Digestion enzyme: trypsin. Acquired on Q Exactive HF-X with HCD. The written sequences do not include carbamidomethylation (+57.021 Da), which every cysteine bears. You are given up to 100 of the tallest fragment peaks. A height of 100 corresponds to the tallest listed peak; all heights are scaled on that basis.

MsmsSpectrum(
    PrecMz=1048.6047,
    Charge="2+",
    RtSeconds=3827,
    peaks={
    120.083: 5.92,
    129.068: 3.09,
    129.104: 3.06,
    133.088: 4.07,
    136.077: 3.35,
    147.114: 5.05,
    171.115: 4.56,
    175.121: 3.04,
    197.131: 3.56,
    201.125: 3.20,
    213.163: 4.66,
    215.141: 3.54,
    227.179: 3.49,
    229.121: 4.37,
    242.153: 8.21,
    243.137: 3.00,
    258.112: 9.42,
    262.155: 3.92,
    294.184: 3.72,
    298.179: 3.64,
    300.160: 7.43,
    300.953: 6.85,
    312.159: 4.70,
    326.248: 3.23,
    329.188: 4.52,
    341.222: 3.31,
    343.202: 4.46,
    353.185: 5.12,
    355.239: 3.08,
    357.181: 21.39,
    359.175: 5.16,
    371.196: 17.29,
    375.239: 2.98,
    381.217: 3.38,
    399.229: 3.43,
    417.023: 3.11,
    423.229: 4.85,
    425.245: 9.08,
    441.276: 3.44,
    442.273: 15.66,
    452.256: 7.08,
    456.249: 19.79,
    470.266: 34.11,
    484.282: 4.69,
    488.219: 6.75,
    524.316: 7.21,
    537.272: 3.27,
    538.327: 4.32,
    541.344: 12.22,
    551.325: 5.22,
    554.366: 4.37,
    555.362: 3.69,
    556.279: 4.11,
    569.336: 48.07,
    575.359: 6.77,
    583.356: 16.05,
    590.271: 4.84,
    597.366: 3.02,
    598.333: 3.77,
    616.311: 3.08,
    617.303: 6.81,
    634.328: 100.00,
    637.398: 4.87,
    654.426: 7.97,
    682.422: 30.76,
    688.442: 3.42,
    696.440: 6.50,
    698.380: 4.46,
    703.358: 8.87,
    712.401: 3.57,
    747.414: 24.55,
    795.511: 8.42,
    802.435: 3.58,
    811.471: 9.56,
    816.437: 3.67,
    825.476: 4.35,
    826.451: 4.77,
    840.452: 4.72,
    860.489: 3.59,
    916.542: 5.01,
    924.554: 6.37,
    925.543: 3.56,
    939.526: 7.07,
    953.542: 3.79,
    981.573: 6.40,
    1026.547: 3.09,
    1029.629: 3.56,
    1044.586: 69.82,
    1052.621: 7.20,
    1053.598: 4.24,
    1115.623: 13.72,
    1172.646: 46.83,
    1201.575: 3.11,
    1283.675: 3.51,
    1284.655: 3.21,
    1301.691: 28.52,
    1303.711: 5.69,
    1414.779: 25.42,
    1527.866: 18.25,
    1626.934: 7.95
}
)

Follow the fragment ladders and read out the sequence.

The precursor m/z of 1048.6047 at charge 2+ translates to a neutral mass of 2095.195 Da.

Here is the y series, read from the C-terminus and starting from water plus a proton (19.018):
y1 147.114: +128.096 = K
y3 423.229: +276.115 = tentatively E + F, order unknown
y4 537.272: +114.043 = N
y5 634.328: +97.056 = P
y6 747.414: +113.086 = L/I
y? 1044.586: +297.172 = an unresolved gap
y? 1115.623: +71.037 = A
y? 1172.646: +57.023 = G
y? 1301.691: +129.045 = E
y? 1414.779: +113.088 = L/I
y? 1527.866: +113.087 = L/I
y? 1626.934: +99.068 = V
Mass difference, last y ion to MH+: 469.27 = an unresolved gap

Beginning at a proton (1.007), read the b ions from the N-terminus:
b2 171.115: +170.108 = tentatively A + V, or G + L/I, order unknown
b3 242.153: +71.038 = A
b4 371.196: +129.043 = E
b5 470.266: +99.070 = V
b6 569.336: +99.070 = V
b7 682.422: +113.086 = L/I
b8 795.511: +113.089 = L/I
b9 924.554: +129.043 = E
b10 981.573: +57.019 = G
b11 1052.621: +71.048 = A

What the steps support is [170.108 Da]AEVVLLEGA[297.172 Da]LPN[276.115 Da]K; they leave the rest open. Leu and Ile weigh the same, so both are written L.

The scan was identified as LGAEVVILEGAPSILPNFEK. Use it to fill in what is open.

LG accounts for the 170.108 gap (calc. 170.106).
PSI accounts for the 297.172 gap (calc. 297.169).
FE accounts for the 276.115 gap (calc. 276.111).
Total: 2095.157 Da calculated, 2095.195 Da from the precursor.

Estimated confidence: 99%
Annotated peaks: {"y1 +K": 147.114, "y3 +FE": 423.229, "y4 +N": 537.272, "y5 +P": 634.328, "y6 +L": 747.414, "y9 +PSI": 1044.586, "y10 +A": 1115.623, "y11 +G": 1172.646, "y12 +E": 1301.691, "y13 +L": 1414.779, "y14 +I": 1527.866, "y15 +V": 1626.934, "b2 +LG": 171.115, "b3 +A": 242.153, "b4 +E": 371.196, "b5 +V": 470.266, "b6 +V": 569.336, "b7 +I": 682.422, "b8 +L": 795.511, "b9 +E": 924.554, "b10 +G": 981.573, "b11 +A": 1052.621, "y1-18": 129.104, "y5-18": 616.311, "y5-17": 617.303, "y12-18": 1283.675, "y12-17": 1284.655, "b4-18": 353.185, "b5-18": 452.256, "b6-18": 551.325, "a4": 343.202, "a5": 442.273, "a6": 541.344, "a7": 654.426, "internal GA": 129.068, "internal SI": 201.125, "internal VI": 213.163, "internal LE-28": 215.141, "internal IL": 227.179, "internal EV": 229.121, "internal LE": 243.137, "internal GAE": 258.112, "internal PSI": 298.179, "internal AEV": 300.160, "internal VIL": 326.248, "internal GAEV": 357.181, "internal PNF": 359.175, "internal AEVV": 399.229, "internal EVVI": 441.276, "internal PNFE": 488.219, "immonium F": 120.083}